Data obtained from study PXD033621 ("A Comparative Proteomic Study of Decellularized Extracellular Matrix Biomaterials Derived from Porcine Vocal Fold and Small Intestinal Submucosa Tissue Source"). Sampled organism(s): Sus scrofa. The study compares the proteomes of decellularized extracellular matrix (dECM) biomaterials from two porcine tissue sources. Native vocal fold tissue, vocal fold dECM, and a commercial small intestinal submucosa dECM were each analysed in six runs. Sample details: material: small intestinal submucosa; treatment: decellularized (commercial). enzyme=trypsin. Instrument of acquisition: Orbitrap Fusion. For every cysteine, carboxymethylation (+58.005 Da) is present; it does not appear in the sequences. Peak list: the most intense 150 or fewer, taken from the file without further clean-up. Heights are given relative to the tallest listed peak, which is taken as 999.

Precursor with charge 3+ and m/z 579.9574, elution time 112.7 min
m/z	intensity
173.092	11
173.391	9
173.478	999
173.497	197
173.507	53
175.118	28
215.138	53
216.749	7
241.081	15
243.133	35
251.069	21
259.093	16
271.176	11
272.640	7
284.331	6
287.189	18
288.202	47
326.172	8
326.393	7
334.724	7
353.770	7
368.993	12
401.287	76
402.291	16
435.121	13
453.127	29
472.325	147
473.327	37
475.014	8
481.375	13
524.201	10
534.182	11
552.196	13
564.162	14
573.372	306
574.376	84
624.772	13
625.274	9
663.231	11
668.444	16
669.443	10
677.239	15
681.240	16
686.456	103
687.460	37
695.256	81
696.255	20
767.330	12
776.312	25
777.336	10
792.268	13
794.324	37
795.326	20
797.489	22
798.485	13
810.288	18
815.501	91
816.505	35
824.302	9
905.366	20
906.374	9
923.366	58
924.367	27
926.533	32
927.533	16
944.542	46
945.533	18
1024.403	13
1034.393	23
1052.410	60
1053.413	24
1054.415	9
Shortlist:
#1 LESM[Dioxidation]SDVEELTALLR [probable, 85%]
PTMs: dioxidation on M4; Formula: C72H124N18O29S; Monoisotopic mass: 1736.8502 Da; Error: +0.1 ppm; Share of listed intensity explained: 53%; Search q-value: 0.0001; Order taken from the database: L1-E2, S3-D6
Fragment matches: 173.092 (internal TA); 175.118 (y1); 215.138 (a2); 241.081 (internal EE-H2O); 243.133 (b2); 251.069 (internal SM[Dioxidation]); 259.093 (internal EE); 271.176 (y2-NH3); 287.189 (y5 2+); 288.202 (y2); 334.724 (y6-H2O 2+); 401.287 (y3); 402.291 (y3 iso1); 453.127 (internal SM[Dioxidation]SD); 472.325 (y4); 473.327 (y4 iso1); 573.372 (y5); 574.376 (y5 iso1); 668.444 (y6-H2O); 669.443 (y6-H2O iso1); 677.239 (b6-H2O); 686.456 (y6); 687.460 (y6 iso1); 695.256 (b6); 696.255 (b6 iso1); 776.312 (b7-H2O); 794.324 (b7); 795.326 (b7 iso1); 797.489 (y7-H2O); 798.485 (y7-H2O iso1); 815.501 (y7); 816.505 (y7 iso1); 923.366 (b8); 924.367 (b8 iso1); 926.533 (y8-H2O); 927.533 (y8-H2O iso1); 944.542 (y8); 1034.393 (b9-H2O); 1052.410 (b9); 1053.413 (b9 iso1); 1054.415 (b9 iso2)